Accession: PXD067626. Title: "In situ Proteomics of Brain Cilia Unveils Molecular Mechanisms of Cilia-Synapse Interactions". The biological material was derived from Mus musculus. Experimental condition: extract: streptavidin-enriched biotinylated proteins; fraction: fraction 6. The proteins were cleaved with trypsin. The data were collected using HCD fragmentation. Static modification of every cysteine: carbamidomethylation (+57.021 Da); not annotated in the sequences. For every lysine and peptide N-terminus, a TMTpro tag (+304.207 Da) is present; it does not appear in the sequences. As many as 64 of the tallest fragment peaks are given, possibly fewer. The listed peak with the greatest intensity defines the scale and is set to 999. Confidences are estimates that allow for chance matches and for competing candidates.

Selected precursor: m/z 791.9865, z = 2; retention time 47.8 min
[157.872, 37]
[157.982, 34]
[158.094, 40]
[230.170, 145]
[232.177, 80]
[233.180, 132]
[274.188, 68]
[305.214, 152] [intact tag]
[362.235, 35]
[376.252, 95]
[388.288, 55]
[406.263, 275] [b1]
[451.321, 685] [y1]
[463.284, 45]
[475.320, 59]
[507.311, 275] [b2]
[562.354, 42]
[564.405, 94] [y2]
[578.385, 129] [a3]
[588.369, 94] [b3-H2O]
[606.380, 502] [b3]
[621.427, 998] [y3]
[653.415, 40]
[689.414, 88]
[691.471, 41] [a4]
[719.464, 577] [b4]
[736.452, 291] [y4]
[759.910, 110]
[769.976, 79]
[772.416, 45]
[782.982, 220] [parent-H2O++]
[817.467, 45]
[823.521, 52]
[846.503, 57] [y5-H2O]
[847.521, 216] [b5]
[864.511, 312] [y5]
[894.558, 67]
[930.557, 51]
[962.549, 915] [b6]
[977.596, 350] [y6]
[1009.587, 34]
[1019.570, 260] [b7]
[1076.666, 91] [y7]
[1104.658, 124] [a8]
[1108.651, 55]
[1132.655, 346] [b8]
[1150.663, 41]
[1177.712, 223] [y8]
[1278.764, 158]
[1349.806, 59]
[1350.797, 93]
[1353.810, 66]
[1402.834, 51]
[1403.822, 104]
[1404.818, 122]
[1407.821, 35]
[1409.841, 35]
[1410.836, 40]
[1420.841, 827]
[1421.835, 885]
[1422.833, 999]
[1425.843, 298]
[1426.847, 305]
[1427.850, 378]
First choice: TTVIQDGIK 0.99
Mods: only the fixed ones | Formula: C58[13C]14H125N13[15N]4O21 | Theoretical neutral mass: 1581.9587 Da | Intensity explained: 55% | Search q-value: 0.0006 | Protein: General transcription factor 3C polypeptide 1 (Gtf3c1, Q8K284) | Protein positions: 677-685 | Species: Mus musculus | Observed mass: 1581.958 Da | Residues the ladder does not order: none